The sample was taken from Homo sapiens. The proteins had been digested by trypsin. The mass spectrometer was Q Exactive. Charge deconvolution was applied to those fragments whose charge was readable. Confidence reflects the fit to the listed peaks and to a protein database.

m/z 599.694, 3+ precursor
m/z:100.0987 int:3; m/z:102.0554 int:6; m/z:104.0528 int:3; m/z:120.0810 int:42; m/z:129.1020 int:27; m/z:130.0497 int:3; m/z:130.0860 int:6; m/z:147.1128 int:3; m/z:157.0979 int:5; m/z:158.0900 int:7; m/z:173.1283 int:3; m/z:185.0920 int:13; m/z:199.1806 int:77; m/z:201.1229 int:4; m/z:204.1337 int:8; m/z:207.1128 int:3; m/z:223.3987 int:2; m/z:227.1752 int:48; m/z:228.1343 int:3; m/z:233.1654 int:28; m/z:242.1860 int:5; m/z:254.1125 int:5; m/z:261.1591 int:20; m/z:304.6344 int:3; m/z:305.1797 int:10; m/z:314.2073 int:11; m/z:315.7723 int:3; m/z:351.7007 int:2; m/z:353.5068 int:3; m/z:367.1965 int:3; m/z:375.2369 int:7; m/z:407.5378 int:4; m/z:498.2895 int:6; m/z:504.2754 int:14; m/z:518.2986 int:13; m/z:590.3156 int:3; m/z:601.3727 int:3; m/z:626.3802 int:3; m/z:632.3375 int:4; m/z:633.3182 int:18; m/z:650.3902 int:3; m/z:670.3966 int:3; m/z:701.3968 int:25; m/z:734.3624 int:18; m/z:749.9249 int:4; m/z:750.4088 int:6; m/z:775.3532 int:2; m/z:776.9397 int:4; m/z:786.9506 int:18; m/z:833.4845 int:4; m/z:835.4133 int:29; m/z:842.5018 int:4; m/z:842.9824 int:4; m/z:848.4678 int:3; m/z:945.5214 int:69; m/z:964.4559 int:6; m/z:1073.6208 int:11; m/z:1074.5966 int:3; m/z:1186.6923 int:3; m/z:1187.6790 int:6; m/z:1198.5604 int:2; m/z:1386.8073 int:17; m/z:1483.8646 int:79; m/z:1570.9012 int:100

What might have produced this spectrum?
LLSPSILKPFPLWTGK
Match confidence: secure
Close rivals: none close

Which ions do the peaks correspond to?
y14 at 1570.9012 | y13 at 1483.8646 | a2 at 199.1806 | y8 at 945.5214 | b2 at 227.1752 | imm F at 120.0810 | y1-18 at 129.1020 | y6 at 701.3968 | y12 at 1386.8073 | internal SP at 185.0920 | y9 at 1073.6208 | b3 at 314.2073 | y3 at 305.1797 | y2 at 204.1337 | b5 at 498.2895 | y1-17 at 130.0860 | internal LK at 242.1860 | internal SP-28 at 157.0979 | y15-18^2 at 833.4845 | y15^2 at 842.5018 | y14-18^2 at 776.9397 | internal LS at 201.1229 | y10 at 1186.6923 | y11^2 at 650.3902 | y1 at 147.1128 | y7 at 848.4678 | internal LS-28 at 173.1283

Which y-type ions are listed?
y1, y2, y3, y6, y7, y8, y9, y10, y11, y12, y13, y14 and y15.

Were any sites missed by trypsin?
There are none.